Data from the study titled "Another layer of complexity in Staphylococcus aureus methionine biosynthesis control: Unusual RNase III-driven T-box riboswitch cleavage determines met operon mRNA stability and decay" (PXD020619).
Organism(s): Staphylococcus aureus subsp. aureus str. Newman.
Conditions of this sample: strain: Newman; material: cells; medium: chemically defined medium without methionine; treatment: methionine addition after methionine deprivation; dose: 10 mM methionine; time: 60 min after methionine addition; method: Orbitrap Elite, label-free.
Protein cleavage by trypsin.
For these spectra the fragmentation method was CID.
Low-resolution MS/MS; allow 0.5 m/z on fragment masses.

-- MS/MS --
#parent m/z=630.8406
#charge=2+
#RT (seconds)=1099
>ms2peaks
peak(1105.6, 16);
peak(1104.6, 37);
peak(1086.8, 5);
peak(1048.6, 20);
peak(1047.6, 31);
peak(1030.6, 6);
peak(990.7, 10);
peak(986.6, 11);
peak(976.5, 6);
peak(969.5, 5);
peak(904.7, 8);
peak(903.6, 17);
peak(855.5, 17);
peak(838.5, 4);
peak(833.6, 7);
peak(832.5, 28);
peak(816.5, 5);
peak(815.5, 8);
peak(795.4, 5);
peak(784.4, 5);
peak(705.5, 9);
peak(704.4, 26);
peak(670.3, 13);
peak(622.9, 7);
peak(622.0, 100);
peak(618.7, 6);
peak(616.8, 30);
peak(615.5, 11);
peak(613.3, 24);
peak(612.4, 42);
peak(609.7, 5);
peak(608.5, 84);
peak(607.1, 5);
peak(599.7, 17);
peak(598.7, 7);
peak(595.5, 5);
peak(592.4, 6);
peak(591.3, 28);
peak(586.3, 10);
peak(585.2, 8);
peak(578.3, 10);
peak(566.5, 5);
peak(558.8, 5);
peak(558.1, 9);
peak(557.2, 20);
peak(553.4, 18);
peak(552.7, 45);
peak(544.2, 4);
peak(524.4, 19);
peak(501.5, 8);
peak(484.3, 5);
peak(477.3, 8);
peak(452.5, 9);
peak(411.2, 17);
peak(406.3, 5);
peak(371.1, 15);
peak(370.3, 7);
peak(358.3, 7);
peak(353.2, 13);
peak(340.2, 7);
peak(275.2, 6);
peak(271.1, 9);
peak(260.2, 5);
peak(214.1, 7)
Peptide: [Carbamidomethyl]-VGGSAQINAMKK - strong
Modified residues: carbamidomethylation on the N-terminus
Elemental formula: C52H93N17O17S
Calculated mass: 1259.6656 Da
Mass error: +0.8 ppm
Matched intensity: 61%
Backbone bonds with an ion: 10 of 11
Order taken from the database: none
What each peak is: b2 at 214.1, b3 at 271.1, y2 at 275.2, b4-H2O at 340.2, b4 at 358.3, y3 at 406.3, b5-H2O at 411.2, y8 2+ at 452.5, y4 at 477.3, y10 2+ at 524.4, y11 2+ at 552.7, b6 at 557.2, b6 13C at 558.1, y5 at 591.3, y5 13C at 592.4, p-H2O 2+ at 622.0, b7 at 670.3, y6 at 704.4, y6 13C at 705.5, b8 at 784.4, y7-NH3 at 815.5, y7-NH3 13C at 816.5, y7 at 832.5, y7 13C at 833.6, b9-NH3 at 838.5, b9 at 855.5, y8 at 903.6, y8 13C at 904.7, b10-NH3 at 969.5, b10 at 986.6, y9 at 990.7, y10-NH3 at 1030.6, y10 at 1047.6, y10 13C at 1048.6, y11 at 1104.6, y11 13C at 1105.6